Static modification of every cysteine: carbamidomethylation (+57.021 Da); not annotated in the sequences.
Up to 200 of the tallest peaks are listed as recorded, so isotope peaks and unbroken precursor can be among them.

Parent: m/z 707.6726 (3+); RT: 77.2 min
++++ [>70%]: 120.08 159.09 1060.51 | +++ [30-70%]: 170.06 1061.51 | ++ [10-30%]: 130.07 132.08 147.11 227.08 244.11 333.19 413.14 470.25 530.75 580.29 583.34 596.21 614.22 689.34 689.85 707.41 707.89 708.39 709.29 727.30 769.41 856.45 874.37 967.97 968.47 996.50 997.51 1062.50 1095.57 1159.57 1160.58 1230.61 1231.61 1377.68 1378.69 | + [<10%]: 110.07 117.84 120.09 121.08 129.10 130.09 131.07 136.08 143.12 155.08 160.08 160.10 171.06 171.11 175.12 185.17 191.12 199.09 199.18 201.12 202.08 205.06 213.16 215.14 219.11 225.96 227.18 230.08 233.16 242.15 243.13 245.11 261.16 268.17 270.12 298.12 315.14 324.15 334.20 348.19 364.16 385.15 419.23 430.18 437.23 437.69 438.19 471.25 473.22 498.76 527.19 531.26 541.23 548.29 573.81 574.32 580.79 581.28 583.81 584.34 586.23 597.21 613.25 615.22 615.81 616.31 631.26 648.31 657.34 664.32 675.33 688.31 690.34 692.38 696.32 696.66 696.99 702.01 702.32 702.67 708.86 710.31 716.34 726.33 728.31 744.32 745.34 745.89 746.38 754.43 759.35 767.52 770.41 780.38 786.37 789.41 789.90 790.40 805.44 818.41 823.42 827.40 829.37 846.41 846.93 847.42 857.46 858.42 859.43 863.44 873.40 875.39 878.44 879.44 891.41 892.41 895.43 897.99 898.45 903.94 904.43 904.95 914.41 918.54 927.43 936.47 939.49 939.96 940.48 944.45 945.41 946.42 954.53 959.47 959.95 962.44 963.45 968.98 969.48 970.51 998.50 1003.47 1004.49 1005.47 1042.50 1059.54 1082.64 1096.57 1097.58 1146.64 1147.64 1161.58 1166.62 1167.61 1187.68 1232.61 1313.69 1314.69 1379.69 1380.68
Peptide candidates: {"WGADNSLFAVGM[Oxidation]SWLHWK": 0.99}
Mods: oxidation on M12
Theoretical neutral mass: 2119.9938 Da
Bond coverage: 17 of 17
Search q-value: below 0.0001
Order taken from the database: none
Peak assignments: 147.11 (y1), 333.19 (y2), 470.25 (y3), 583.34 (y4), 769.41 (y5), 856.45 (y6), 1003.47 (y7), 1060.51 (y8), 530.75 (y8^2), 1159.57 (y9), 580.29 (y9^2), 1230.61 (y10), 615.81 (y10^2), 1377.68 (y11), 689.34 (y11^2), 745.89 (y12^2), 789.41 (y13^2), 846.41 (y14^2), 903.94 (y15^2), 967.97 (y17^2), 244.11 (b2), 315.14 (b3), 430.18 (b4), 744.32 (b7), 891.41 (b8), 962.44 (b9), 129.10 (y1-H2O), 130.09 (y1-NH3), 939.49 (y7-CH4SO), 996.50 (y8-CH4SO), 1042.50 (y8-H2O), 498.76 (y8-CH4SO^2), 1095.57 (y9-CH4SO), 548.29 (y9-CH4SO^2), 1166.62 (y10-CH4SO), 583.81 (y10-CH4SO^2), 895.43 (y15-NH3^2), 959.47 (y17-NH3^2), 527.19 (b5-NH3), 613.25 (b6-H2O), 614.22 (b6-NH3), 726.33 (b7-H2O), 727.30 (b7-NH3), 873.40 (b8-H2O), 874.37 (b8-NH3), 945.41 (b9-NH3), 702.01 (p-NH3^3), 143.12 (AV-CO internal), 171.11 (AV internal), 191.12 (FA-CO internal), 201.12 (SL internal), 202.08 (NS internal), 205.06 (GM[Oxidation] internal), 219.11 (FA internal), 230.08 (DN internal), 233.16 (LF-CO internal), 261.16 (LF internal), 324.15 (HW internal), 348.19 (SLF internal), 419.23 (SLFA internal), 437.23 (WLH internal), 110.07 (imm. H), 120.08 (imm. F), 159.09 (imm. W), 121.08 (imm. F 13C), 160.10 (imm. W 13C), 245.11 (b2 13C), 334.20 (y2 13C), 471.25 (y3 13C), 531.26 (y8^2 13C), 580.79 (y9^2 13C), 584.34 (y4 13C), 615.22 (b6-NH3 13C), 616.31 (y10^2 13C), 689.85 (y11^2 13C), 728.31 (b7-NH3 13C), 746.38 (y12^2 13C), 770.41 (y5 13C), 789.90 (y13^2 13C), 790.40 (y13^2 13C2), 857.46 (y6 13C), 875.39 (b8-NH3 13C), 892.41 (b8 13C), 946.42 (b9-NH3 13C), 968.47 (y17^2 13C), 968.98 (y17^2 13C2), 969.48 (y17^2 13C3), 997.51 (y8-CH4SO 13C), 998.50 (y8-CH4SO 13C2), 1061.51 (y8 13C), 1096.57 (y9-CH4SO 13C), 1097.58 (y9-CH4SO 13C2), 1160.58 (y9 13C), 1161.58 (y9 13C2), 1167.61 (y10-CH4SO 13C), 1231.61 (y10 13C), 1232.61 (y10 13C2)

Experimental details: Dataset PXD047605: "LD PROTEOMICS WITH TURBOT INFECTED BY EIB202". The sample analysed here came from Scophthalmus maximus. Experimental condition: material: liver lipid droplets; time: 48 hours post-injection; treatment: PBS injection (control). Proteins were cut into peptides with trypsin. MS2 spectra: HCD, acquired on Q Exactive HF.